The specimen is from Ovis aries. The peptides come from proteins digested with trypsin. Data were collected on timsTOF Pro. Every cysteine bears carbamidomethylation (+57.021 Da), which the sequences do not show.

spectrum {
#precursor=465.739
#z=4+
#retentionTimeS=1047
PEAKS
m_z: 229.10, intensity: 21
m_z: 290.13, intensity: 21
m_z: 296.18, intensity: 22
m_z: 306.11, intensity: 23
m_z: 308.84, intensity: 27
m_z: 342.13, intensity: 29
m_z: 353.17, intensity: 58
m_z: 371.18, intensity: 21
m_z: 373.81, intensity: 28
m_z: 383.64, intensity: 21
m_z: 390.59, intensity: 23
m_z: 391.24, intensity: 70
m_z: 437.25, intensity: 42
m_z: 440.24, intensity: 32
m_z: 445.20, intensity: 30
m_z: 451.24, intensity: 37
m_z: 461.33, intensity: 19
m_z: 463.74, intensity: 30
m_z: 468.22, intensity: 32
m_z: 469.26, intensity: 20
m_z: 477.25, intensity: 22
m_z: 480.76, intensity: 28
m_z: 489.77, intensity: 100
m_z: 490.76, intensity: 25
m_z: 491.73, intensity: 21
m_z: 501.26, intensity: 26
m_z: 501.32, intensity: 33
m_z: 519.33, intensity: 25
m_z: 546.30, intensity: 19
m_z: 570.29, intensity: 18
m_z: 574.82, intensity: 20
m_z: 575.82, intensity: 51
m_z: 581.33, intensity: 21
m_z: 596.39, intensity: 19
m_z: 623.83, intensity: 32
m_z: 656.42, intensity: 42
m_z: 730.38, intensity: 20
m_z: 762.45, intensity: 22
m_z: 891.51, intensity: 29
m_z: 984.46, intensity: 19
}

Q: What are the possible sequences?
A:
1. [Gln->pyro-Glu]-QKMPEDGLSEDKKPFK - 0.90

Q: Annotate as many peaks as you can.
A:
391.24 → y3 +PFK
519.33 → y4 +K
762.45 → y6 +DK
891.51 → y7 +E
489.77 → y8^2 +S
546.30 → y9^2 +L
574.82 → y10^2 +G
371.18 → b3 +[Gln->pyro-Glu]-QKM
468.22 → b4 +P
501.32 → y4-H2O
437.25 → y7-H2O^2
480.76 → y8-H2O^2
623.83 → y11-NH3^2
353.17 → b3-H2O
290.13 → b5-H2O^2
342.13 → int(PED)
445.20 → int(LSED)

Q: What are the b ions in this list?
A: b3 and b4.

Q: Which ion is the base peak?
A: At m/z 489.77: y8^2, corresponding to the last 8 residues (SEDKKPFK), charge 2+.